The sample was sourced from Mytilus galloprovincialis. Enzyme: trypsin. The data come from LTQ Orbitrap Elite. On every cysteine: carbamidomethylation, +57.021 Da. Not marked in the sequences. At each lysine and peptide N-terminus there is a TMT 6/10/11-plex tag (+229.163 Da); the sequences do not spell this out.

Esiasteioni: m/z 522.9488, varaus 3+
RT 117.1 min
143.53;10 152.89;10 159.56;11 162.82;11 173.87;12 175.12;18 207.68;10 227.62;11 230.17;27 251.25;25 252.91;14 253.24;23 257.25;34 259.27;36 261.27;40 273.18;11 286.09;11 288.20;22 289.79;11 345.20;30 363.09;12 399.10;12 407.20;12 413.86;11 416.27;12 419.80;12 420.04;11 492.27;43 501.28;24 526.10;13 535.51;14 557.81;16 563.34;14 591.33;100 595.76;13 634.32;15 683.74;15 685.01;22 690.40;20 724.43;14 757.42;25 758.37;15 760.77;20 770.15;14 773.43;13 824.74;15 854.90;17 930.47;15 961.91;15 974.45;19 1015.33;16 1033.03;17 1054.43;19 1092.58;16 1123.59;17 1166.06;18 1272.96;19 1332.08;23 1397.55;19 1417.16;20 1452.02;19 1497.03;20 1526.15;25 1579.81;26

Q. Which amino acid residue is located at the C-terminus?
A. Arginine, i.e. R.

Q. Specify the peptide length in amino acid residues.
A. It contains 13 residues.

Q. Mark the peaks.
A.
175.12  y1
634.32  y6
345.20  b1
492.27  b2
591.33  b3
690.40  b4
501.28  y5-18
758.37  y8-18
563.34  a3
230.17  whole tag

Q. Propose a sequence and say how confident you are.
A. DFVVTAADTATAR
Estimated probability: 0.98

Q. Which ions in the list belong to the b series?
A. b1, b2, b3 and b4.